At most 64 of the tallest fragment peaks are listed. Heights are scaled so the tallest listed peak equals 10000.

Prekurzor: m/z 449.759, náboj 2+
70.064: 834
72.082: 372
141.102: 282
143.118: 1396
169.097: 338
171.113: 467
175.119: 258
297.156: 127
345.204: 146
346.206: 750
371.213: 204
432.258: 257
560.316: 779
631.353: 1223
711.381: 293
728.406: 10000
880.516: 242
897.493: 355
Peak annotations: 70.06 imm(P); 72.08 imm(V); 141.10 internal-PA-CO; 143.12 a2; 169.10 internal-PA; 171.11 b2; 175.12 y1; 297.16 internal-PAQ; 432.26 y3; 560.32 y4; 631.35 y5; 711.38 y6-NH3; 728.41 y6
Putative peptide: AVPAQKER [firm]
Explained intensity: 91% | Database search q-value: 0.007 | Protein match: A-kinase anchor protein 12 (AKAP12, Q02952) | Organism: Homo sapiens | Order not fixed by the main ion series: A1-V2, K6-E7

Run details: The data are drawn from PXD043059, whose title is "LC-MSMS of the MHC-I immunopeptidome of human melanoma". Sample: Homo sapiens. Recorded for this sample: extract: MHC class I immunoprecipitated peptides. Sample preparation did not include digestion with a protease. Spectra from orbitrap.